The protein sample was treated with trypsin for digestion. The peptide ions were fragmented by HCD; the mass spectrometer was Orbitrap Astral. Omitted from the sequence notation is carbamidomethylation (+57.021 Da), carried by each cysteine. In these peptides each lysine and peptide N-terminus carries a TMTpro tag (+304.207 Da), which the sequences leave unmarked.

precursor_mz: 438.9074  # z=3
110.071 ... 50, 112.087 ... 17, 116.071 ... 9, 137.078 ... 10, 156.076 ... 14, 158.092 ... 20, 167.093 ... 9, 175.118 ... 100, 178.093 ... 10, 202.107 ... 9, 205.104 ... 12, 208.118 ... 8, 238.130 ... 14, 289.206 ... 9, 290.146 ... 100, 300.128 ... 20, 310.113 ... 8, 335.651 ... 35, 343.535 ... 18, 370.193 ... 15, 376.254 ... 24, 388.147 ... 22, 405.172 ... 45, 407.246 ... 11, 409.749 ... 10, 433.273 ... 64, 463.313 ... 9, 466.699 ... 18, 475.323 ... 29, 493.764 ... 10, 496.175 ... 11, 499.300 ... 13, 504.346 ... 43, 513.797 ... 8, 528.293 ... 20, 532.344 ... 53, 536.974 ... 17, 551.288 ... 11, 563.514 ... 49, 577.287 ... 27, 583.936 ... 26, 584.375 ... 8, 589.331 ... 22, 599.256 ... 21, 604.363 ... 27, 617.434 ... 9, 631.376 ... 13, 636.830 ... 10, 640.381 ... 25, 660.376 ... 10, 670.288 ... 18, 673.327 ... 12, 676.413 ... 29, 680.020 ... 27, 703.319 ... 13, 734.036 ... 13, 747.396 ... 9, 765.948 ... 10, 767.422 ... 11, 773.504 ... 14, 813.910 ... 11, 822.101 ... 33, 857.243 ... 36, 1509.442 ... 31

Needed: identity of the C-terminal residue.
R, arginine.

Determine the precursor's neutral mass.
Using (m/z − 1.00728) × 3, the mass is 1313.700 Da.

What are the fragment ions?
175.12: y1 | 290.15: y2 | 433.27: b2 | 532.34: b3 | 110.07: immonium H | 405.17: y3 | 504.35: a3 | 335.65: y6++ | 376.25: b1 | 388.15: y3-NH3 | 599.26: y5 | 158.09: y1-NH3 | 300.13: y5++ | 670.29: y6 | 112.09: immonium R-NH3 | 310.11: internal GHD

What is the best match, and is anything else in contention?
1. AGVLAGHDN[+0.9840]R | 0.99